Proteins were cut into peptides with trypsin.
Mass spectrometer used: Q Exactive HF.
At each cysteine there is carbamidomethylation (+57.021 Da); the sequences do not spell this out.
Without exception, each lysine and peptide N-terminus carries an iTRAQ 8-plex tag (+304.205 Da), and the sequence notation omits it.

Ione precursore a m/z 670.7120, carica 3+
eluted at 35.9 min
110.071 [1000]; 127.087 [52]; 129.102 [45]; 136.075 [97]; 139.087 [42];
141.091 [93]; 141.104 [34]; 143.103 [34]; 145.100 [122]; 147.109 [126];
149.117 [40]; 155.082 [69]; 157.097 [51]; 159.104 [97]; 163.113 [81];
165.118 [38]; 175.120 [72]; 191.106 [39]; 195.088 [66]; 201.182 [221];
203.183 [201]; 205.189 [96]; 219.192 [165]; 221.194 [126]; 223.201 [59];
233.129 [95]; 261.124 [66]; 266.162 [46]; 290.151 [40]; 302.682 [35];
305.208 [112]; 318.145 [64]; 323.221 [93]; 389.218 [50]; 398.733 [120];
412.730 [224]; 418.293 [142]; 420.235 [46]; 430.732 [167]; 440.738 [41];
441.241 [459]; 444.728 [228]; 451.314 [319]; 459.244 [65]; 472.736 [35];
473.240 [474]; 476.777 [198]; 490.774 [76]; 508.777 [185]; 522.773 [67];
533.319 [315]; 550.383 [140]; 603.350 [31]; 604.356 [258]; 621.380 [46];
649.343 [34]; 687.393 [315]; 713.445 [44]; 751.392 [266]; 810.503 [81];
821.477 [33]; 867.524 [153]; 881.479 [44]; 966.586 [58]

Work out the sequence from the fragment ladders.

The precursor at m/z 670.7120, charge 3+, has a neutral mass of 2009.114 Da.

y ions read from the C-terminal end; the starting point is water plus a proton (19.018):
y1 451.314: +432.296 = K(+304.21)
y2 550.383: +99.069 = V
y3 713.445: +163.062 = Y
y4 810.503: +97.058 = P
y5 867.524: +57.021 = G
y6 966.586: +99.062 = V
Interval from the last y ion to the full peptide (MH+): 1043.54 = an open gap

b series, read from the N-terminus, starting from a proton (1.007):
b1 418.293: +417.286 = L/I with the terminal +304.21
b2 533.319: +115.026 = D
b3 604.356: +71.037 = A
b4 751.392: +147.036 = M(+15.99)

Between the cleavages of b 751.392 and y 966.586, by the precursor mass: 293.15 = a gap, perhaps H + R

So far the sequence reads LDAM(ox)[293.15]VGPYVK, with masses in place of the unread parts. L = Leu or Ile.

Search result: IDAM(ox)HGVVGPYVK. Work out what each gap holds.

- HGV: calculated 293.149, observed 293.15
Whole peptide: calculated 2009.123 Da, measured 2009.114.

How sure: 0.99
Fragment annotation: 451.314 is y1; 550.383 is y2; 713.445 is y3; 810.503 is y4; 867.524 is y5; 966.586 is y6; 418.293 is b1; 533.319 is b2; 604.356 is b3; 751.392 is b4; 444.728 is b5 2+; 473.240 is b6 2+; 522.773 is b7 2+; 649.343 is b10 2+; 687.393 is b4-CH4SO; 127.087 is internal-GP-CO; 129.102 is internal-GV-CO; 155.082 is internal-GP; 157.097 is internal-GV; 195.088 is internal-HG; 318.145 is internal-GPY; 110.071 is imm H; 136.075 is imm Y; 305.208 is tag ion